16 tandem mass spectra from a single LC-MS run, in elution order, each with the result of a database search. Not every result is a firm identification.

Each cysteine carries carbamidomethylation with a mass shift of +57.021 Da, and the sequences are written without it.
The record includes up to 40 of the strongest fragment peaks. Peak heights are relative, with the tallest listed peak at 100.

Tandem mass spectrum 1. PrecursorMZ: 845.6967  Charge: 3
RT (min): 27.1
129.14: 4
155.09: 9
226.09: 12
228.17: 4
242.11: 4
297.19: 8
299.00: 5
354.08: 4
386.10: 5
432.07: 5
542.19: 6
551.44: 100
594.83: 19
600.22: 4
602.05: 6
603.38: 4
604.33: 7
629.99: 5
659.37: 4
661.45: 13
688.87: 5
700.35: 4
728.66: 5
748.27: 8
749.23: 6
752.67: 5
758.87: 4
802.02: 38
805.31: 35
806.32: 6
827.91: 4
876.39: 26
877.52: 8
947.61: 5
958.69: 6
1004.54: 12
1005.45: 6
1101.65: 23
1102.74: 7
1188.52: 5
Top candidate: SGTADSTGPN(deam)DAGSGASPGAAGSGPTSGDK
Probability: 75%
Alternatives: none of these (25%)
Fragment ions: y6 (604.33) | y7 (661.45) | y8 (748.27) | y9 (805.31) | y10 (876.39) | y11 (947.61) | y12 (1004.54) | y13 (1101.65) | y13^2 (551.44) | y14 (1188.52) | y14^2 (594.83) | y23^2 (958.69) | b5 (432.07) | y1-H2O (129.14) | b3-H2O (228.17) | y9 M+1 (806.32) | y10 M+1 (877.52) | y12 M+1 (1005.45) | y13 M+1 (1102.74)

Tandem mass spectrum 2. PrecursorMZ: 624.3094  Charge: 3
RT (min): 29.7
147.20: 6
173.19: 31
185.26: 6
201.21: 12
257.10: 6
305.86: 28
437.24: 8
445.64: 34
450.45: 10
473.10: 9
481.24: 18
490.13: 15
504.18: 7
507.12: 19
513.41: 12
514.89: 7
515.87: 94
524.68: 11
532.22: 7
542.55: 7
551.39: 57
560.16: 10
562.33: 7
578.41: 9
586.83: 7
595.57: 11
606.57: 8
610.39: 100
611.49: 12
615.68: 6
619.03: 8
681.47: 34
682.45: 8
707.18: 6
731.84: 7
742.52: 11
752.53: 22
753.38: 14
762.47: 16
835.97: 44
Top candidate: (carb)-HTHAPSTDASAAAPPLQR
Probability: 50%
Alternatives: none of these (50%)
Fragment ions: y4 (513.41) | y5 (610.39) | y5^2 (305.86) | y6 (681.47) | y7 (752.53) | b4 (490.13) | b8^2 (445.64) | b9^2 (481.24) | b11^2 (560.16) | b10-H2O^2 (515.87) | b11-H2O^2 (551.39) | b12-H2O^2 (586.83) | b10^2 or y16-H2O^3 (524.68) | y5 M+1 (611.49)

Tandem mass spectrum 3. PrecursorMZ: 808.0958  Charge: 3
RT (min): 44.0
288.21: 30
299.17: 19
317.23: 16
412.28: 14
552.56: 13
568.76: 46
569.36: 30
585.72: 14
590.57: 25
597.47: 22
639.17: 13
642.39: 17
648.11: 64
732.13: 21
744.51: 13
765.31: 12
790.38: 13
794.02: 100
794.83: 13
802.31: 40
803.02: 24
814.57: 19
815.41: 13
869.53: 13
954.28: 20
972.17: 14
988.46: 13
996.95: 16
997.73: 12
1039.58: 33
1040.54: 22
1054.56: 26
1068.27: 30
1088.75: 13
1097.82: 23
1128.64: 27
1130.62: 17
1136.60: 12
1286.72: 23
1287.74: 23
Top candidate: (carb)-SVSLSGRPTAETGPPKATPQEIR
Probability: 40%
Alternatives: none of these (60%)
Fragment ions: y2 (288.21) | y5 (642.39) | y7 (814.57) | y9 (1039.58) | y10 (1136.60) | y10^2 (568.76) | y11^2 (597.47) | y12^2 (648.11) | y19^2 (996.95) | b3 (317.23) | b11 (1128.64) | b13 (1286.72) | b21^2 (1068.27) | b3-H2O (299.17) | b4-H2O (412.28) | b15-H2O^2 or y21^3 (732.13) | precursor-H2O^3 (802.31) | y9 M+1 (1040.54) | b13 M+1 (1287.74)

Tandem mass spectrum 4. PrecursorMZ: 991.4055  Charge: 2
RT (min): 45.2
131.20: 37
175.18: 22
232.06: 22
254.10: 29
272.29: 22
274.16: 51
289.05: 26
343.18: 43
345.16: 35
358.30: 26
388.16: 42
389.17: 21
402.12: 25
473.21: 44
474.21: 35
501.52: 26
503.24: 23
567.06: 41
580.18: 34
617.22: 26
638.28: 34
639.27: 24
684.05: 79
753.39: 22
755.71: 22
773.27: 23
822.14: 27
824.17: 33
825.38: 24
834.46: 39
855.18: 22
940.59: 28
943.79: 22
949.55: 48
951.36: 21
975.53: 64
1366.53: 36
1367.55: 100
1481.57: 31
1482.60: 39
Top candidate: LCAGVDPN(deam)SQDADACMTR
Probability: 55%
Alternatives: LCAGVDPNSQ(deam)DADACMTR (20%); none of these (25%)
The peaks do not settle the modification site.
Fragment ions, taking the likeliest candidate: y1 (175.18) | y4 (567.06) | y5 (638.28) | y6 (753.39) | y7 (824.17) | y12 (1366.53) | y12^2 (684.05) | y13 (1481.57) | y16^2 (855.18) | b2 (274.16) | b3 (345.16) | b4 (402.12) | a5 (473.21)

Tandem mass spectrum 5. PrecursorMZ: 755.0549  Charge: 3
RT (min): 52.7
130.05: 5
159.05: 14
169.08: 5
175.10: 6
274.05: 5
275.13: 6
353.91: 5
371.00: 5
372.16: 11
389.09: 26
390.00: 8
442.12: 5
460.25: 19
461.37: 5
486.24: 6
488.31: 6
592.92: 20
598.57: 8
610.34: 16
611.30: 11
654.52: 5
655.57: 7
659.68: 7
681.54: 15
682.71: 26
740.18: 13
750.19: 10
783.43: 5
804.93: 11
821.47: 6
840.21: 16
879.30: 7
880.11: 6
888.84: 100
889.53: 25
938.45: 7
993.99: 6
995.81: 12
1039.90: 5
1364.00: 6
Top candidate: WSDVPAEN(deam)GNAQALKAPAPAVR
Probability: 75%
Alternatives: WSDVPAENGN(deam)AQALKAPAPAVR (15%); WSDVPAENGNAQ(deam)ALKAPAPAVR (5%)
The peaks do not settle the modification site.
Fragment ions, taking the likeliest candidate: y1 (175.10) | y6 (610.34) | y7 (681.54) | y14 (1364.00) | y14^2 (682.71) | y15^2 (740.18) | y16^2 (804.93) | y17^2 (840.21) | y18^2 (888.84) | y18^3 (592.92) | y19^2 (938.45) | b3 (389.09) | b4 (488.31) | b3-NH3 (372.16) | a4 (460.25) | y20^2 or b20^2 (995.81) | imm W (159.05) | b3 M+1 (390.00)

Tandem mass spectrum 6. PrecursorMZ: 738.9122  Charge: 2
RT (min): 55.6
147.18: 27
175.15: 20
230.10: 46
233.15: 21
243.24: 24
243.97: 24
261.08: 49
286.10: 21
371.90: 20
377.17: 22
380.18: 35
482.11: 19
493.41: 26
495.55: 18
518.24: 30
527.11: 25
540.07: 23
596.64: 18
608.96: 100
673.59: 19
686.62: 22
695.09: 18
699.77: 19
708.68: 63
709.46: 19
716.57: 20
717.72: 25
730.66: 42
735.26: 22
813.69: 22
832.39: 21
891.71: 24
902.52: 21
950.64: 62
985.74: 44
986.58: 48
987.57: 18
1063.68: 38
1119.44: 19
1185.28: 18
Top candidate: (carb)-QNKLAYTLIQNK
Probability: 85%
Alternatives: none of these (15%)
Molecular formula: C65H109N19O20
Calculated monoisotopic mass: 1475.8096 Da
Precursor error: +0.1 ppm
Order not fixed by the main ion series: Q1-N2, A5-Y6, T7-Q10
Fragment ions: y1 (147.18) | y2 (261.08) | y6 (716.57) | y8 (950.64) | y9 (1063.68) | y10^2 (596.64) | b2 (286.10) | b4 (527.11) | b10^2 (608.96) | y2-H2O (243.24)

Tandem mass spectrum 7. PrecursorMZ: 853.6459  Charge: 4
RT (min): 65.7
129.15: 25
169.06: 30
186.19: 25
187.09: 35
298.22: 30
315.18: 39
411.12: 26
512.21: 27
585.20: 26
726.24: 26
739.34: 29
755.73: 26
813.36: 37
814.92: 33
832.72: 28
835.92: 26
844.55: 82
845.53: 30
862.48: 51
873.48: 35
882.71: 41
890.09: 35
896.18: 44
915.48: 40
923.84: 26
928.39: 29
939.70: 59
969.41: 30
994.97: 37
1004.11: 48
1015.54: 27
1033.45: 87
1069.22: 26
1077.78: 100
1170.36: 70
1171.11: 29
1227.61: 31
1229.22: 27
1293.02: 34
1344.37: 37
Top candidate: ADQPVTLTMDGQFENGLVQHVDGDQGHSASEK selected as M+1
Probability: 90%
Alternatives: -
Molecular formula: C142H220N42O54S
Calculated monoisotopic mass: 3409.5481 Da
Order not fixed by the main ion series: A1-D2, P4-L7, M9-D10, G11-Q12, G16-D22, G23-K32
Fragment ions: y10 (1015.54) | y17^2 (882.71) | y18^2 (939.70) | y19^2 (1004.11) | y20^2 (1077.78) | y22^2 (1170.36) | y24^2 (1293.02) | y24^3 (862.48) | y25^3 (896.18) | b2 (187.09) | b3 (315.18) | y1-H2O (129.15) | b2-H2O (169.06) | b3-NH3 (298.22)

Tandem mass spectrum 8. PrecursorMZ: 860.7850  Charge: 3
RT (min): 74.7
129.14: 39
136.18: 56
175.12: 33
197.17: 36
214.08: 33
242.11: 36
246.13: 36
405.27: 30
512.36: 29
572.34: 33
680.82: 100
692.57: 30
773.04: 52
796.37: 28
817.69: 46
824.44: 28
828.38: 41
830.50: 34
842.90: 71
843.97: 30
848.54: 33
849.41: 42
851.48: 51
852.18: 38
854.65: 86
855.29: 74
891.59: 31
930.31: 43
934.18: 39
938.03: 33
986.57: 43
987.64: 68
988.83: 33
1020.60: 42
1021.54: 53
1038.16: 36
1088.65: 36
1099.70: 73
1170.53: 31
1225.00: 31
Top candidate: QLYTTNGTSN(deam)DVSVIDVEGLKVVK
Probability: 55%
Alternatives: QLYTTN(deam)GTSNDVSVIDVEGLKVVK (30%); none of these (15%)
The peaks do not settle the modification site.
Fragment ions, taking the likeliest candidate: y2 (246.13) | y9 (986.57) | y10 (1099.70) | y16^2 (851.48) | y18^2 (930.31) | y19^2 (987.64) | y20^2 (1038.16) | y21^2 (1088.65) | y22^2 (1170.53) | b2 (242.11) | b3 (405.27) | y1-H2O (129.14) | a2 (214.08) | imm Y (136.18)

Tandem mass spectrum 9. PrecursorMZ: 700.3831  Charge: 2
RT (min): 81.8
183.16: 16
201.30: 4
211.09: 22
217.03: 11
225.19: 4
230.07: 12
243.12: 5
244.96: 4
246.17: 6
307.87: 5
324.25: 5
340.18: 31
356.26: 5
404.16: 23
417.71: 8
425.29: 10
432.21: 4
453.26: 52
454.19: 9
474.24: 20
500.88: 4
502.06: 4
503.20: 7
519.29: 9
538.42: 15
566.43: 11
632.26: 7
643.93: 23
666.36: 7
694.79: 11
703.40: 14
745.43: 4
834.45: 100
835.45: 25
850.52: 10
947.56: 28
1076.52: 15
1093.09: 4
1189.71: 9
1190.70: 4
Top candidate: IPLELPAFN(deam)GTAR
Probability: 98%
Alternatives: -
Molecular formula: C64H102N16O19
Calculated monoisotopic mass: 1398.7507 Da
Precursor error: +0.7 ppm
Order not fixed by the main ion series: P6-A7, G10-T11, A12-R13
Fragment ions: y2 (246.17) | y4 (404.16) | y5 (519.29) | y6 (666.36) | y8 (834.45) | y8^2 (417.71) | y9 (947.56) | y9^2 (474.24) | y10 (1076.52) | y11 (1189.71) | y12^2 (643.93) | b2 (211.09) | b3 (324.25) | b4 (453.26) | b5 (566.43) | a2 (183.16) | a4 (425.29) | a5 (538.42) | b4 M+1 (454.19) | y8 M+1 (835.45) | y11 M+1 (1190.70)

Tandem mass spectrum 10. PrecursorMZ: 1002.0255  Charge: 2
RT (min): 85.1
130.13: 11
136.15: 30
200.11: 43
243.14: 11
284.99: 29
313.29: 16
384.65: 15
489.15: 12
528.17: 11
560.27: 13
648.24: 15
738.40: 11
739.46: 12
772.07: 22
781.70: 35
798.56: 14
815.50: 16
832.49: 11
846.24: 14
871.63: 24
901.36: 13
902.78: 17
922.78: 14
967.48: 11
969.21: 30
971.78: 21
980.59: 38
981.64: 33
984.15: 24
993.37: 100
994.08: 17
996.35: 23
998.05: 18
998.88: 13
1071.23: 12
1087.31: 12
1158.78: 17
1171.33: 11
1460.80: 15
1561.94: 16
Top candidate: (carb)-GVIETGGGTIEKIESWGVK
Probability: 35%
Alternatives: none of these (65%)
Fragment ions: y14 (1460.80) | y15 (1561.94) | y15^2 (781.70) | y16^2 (846.24) | y17^2 (902.78) | b2 (200.11) | b3 (313.29) | b9 (815.50) | y1-NH3 (130.13) | precursor-H2O^2 (993.37)

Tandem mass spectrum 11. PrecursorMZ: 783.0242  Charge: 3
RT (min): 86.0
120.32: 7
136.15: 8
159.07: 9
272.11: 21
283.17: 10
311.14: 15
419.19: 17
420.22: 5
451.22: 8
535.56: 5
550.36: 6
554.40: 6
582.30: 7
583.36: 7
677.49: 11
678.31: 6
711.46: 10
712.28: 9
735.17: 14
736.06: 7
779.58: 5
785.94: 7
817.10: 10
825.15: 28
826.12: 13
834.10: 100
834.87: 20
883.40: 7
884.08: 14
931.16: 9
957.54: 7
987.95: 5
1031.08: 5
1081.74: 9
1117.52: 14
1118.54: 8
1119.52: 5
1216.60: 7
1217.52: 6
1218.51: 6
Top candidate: TGLFYVPTN(deam)HVCMDYEPFR
Probability: 95%
Alternatives: -
Molecular formula: C107H151N25O31S2
Calculated monoisotopic mass: 2346.0449 Da
Precursor error: +2.5 ppm
Order not fixed by the main ion series: T1-G2, F4-Y5, P7-T8, M13-D14, Y15-R19
Fragment ions: y5 (711.46) | y7 (957.54) | y8 (1117.52) | y9 (1216.60) | y10^2 (677.49) | y11^2 (735.17) | y13^2 (834.10) | y14^2 (883.40) | b2 (159.07) | b3 (272.11) | b5 (582.30) | y3 or b4 (419.19) | imm Y (136.15) | y8 M+1 (1118.54)

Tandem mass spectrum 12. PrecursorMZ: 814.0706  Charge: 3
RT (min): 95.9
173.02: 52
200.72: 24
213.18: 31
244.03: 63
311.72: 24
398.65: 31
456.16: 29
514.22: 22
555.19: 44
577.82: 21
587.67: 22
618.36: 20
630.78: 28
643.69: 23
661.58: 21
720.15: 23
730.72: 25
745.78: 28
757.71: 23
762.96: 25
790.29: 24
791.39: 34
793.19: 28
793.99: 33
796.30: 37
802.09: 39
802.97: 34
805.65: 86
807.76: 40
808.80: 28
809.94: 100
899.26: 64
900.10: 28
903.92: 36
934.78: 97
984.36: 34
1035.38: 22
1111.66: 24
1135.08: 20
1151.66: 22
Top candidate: (carb)-EAETVAAMAELGLSSEHVHFLR
Probability: 40%
Alternatives: none of these (60%)
Fragment ions: y9 (1111.66) | y16^2 (899.26) | y18^2 (984.36) | b1 (173.02) | b2 (244.03) | y6-H2O (790.29) | b4-H2O (456.16) | b5-H2O or y4-NH3 (555.19) | y17^2 or b18^2 (934.78)

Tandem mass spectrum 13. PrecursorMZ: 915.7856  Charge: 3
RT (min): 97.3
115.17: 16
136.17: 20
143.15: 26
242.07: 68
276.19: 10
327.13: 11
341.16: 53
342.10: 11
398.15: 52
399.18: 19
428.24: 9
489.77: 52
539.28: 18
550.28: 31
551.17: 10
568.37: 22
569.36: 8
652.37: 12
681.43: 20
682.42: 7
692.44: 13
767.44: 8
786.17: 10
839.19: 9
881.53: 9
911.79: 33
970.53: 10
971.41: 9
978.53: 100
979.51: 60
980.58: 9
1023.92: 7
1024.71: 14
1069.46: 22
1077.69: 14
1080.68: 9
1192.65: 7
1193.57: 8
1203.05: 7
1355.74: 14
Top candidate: (carb)-VVVGSTLPSSGVTYYDVPNDYNVTR
Probability: 90%
Alternatives: -
Molecular formula: C121H185N31O42
Calculated monoisotopic mass: 2744.3293 Da
Precursor error: +2.0 ppm
Order not fixed by the main ion series: S5-T6, P8-S10, G11-Y14, Y21-V23, T24-R25
Fragment ions: y2 (276.19) | y5 (652.37) | y6 (767.44) | y7 (881.53) | y8 (978.53) | y8^2 (489.77) | y9 (1077.69) | y9^2 (539.28) | y10 (1192.65) | y11 (1355.74) | y18^2 (1023.92) | y19^2 (1080.68) | y22^2 (1203.05) | b1 (143.15) | b2 (242.07) | b3 (341.16) | b4 (398.15) | b10 (970.53) | b6-H2O (568.37) | b7-H2O (681.43) | a1 (115.17) | imm Y (136.17) | b4 M+1 (399.18) | b6-H2O M+1 (569.36) | b7-H2O M+1 (682.42) | y8 M+1 (979.51)

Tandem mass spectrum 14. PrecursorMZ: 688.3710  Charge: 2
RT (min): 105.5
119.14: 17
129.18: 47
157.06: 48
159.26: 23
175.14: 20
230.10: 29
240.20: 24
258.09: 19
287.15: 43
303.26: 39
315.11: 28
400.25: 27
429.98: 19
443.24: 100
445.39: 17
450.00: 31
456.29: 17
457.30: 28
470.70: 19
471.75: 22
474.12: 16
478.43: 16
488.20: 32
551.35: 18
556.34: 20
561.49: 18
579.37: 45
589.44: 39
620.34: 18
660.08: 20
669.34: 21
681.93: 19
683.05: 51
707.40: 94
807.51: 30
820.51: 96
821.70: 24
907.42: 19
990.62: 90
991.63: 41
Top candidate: (carb)-ITQGLLQEFGAR
Probability: 90%
Alternatives: -
Molecular formula: C60H98N18O19
Calculated monoisotopic mass: 1374.7256 Da
Precursor error: +1.4 ppm
Order not fixed by the main ion series: E8-F9, G10-A11
Fragment ions: y1 (175.14) | y3 (303.26) | y5 (579.37) | y6 (707.40) | y7 (820.51) | y9 (990.62) | b1 (157.06) | b2 (258.09) | b4 (443.24) | b5 (556.34) | b6 (669.34) | b2-H2O (240.20) | a1 (129.18) | a2 (230.10) | y7 M+1 (821.70) | y9 M+1 (991.63)

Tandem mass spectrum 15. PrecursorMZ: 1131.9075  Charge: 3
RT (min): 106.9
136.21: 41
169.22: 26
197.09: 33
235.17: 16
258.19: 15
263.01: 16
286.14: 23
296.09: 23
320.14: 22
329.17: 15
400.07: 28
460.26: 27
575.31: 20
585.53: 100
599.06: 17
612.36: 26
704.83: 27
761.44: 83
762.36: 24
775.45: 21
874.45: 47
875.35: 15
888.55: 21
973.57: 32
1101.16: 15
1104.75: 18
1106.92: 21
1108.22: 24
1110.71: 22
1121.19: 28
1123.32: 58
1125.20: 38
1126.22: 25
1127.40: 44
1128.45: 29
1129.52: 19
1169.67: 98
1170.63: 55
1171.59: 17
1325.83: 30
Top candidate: VLPCAAYLDGQYGIDGLYVGVPVVIGEN(deam)GVER
Probability: 90%
Alternatives: -
Molecular formula: C153H237N37O48S
Calculated monoisotopic mass: 3392.6962 Da
Precursor error: +1.3 ppm
Order not fixed by the main ion series: V1-A6, D9-G13, I14-V19, G20-V21, P22-V23, G26-E27, G29-R32
Fragment ions: y4 (460.26) | y5 (575.31) | y7 (761.44) | y8 (874.45) | y9 (973.57) | y11 (1169.67) | y11^2 (585.53) | y13 (1325.83) | b6 (612.36) | b7 (775.45) | b8 (888.55) | b13^2 (704.83) | y2-H2O (286.14) | imm Y (136.21) | y7 M+1 (762.36) | y8 M+1 (875.35) | y11 M+1 (1170.63)

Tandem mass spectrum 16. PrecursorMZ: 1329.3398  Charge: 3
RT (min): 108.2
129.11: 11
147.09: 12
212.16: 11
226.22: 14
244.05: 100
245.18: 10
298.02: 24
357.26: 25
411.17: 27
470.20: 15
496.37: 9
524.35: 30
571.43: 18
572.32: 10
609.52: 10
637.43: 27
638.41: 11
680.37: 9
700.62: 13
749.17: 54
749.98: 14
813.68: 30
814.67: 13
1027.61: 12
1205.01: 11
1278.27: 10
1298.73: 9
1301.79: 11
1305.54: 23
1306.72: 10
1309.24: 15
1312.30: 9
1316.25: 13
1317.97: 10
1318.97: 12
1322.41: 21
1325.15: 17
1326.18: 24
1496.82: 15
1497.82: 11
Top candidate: LIPAELPTAEGAAATGAGSDAAM(ox)EFEPNEETILETLLPK selected as M+2
Probability: 60%
Alternatives: LIPAELPTAEGASATGAGSDAAMEFEPNEETILETLLPK selected as M+2 (25%)
More than one sequence is compatible with the scan.
Fragment ions, taking the likeliest candidate: y1 (147.09) | y2 (244.05) | y3 (357.26) | y4 (470.20) | y5 (571.43) | y9 (1027.61) | y13 (1496.82) | y13^2 (749.17) | b5 (524.35) | b6 (637.43) | y1-H2O (129.11) | y2-H2O (226.22) | y12^2 or y6 (700.62) | y7 or y14^2 (813.68) | b6 M+1 (638.41) | y13 M+1 (1497.82)

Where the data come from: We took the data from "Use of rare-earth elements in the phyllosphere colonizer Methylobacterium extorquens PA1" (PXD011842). The sample was taken from Methylorubrum extorquens PA1. Experimental condition: strain: PA1; material: bacterial cells; setting: in planta (Arabidopsis thaliana phyllosphere). Proteolysis was carried out with trypsin. Spectra from Orbitrap Fusion, fragmentation method HCD. Fragment tolerance: 0.5 m/z.